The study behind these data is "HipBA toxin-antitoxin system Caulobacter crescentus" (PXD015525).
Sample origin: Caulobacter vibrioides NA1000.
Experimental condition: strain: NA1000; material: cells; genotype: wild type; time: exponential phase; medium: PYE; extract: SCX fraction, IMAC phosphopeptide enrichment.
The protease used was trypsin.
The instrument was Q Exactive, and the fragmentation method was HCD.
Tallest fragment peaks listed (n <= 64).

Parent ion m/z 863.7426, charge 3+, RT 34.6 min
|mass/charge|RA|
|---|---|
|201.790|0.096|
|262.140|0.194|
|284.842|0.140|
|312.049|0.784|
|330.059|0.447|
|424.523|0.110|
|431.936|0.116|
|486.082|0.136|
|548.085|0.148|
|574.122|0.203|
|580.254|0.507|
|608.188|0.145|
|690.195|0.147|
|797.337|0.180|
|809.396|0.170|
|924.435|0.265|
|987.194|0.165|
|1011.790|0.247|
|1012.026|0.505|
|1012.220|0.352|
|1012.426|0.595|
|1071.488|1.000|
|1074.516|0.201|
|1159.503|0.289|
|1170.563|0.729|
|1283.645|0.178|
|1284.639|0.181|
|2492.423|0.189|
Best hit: TPNPDSANSQFFIVFDDATFLDK
Probability: 90%
Competing matches: none found
Mods: none; Theoretical neutral mass: 2588.2071 Da; Error: -0.4 ppm; Matched intensity: 45%; Bond coverage: 9 of 22; Protein: Peptidyl-prolyl cis-trans isomerase (CCNA_01655, A0A0H3C7Y1); Protein positions: 94-116; Taxon: Caulobacter vibrioides; Order taken from the database: T1-N8, S9-Q10, D17-L21, D22-K23
Identified fragments: y2 (262.140), b8 (797.337), y7 (809.396), y8 (924.435), b10 (1012.426), y9 (1071.488), b11 (1159.503), y10 (1170.563), y11 (1283.645), y11 13C (1284.639)